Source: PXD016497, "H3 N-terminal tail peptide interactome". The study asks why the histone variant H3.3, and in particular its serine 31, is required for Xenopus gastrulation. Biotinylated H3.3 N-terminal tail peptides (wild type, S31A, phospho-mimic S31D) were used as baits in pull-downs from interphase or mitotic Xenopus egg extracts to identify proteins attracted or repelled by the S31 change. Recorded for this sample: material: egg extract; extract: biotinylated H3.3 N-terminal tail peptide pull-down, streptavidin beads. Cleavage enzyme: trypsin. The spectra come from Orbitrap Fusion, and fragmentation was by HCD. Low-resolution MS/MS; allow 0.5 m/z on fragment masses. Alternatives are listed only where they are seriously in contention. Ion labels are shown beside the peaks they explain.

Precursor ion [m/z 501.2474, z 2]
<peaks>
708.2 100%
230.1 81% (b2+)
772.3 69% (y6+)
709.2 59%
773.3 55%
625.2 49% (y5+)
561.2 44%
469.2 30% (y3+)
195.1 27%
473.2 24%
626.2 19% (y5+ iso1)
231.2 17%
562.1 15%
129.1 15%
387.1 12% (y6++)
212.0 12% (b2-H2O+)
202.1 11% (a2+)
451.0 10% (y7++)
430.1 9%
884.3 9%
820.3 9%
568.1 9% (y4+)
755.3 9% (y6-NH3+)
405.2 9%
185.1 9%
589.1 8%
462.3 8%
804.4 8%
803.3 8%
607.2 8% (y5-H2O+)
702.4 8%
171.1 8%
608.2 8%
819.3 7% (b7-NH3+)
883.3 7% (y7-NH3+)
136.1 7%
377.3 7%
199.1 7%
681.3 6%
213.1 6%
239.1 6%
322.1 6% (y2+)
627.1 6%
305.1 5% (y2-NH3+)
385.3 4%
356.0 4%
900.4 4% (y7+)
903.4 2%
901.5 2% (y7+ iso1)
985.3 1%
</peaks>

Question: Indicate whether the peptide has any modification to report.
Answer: Yes. Mods: oxidation on M8.

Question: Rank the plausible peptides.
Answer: TQFGVFRM(ox) 99%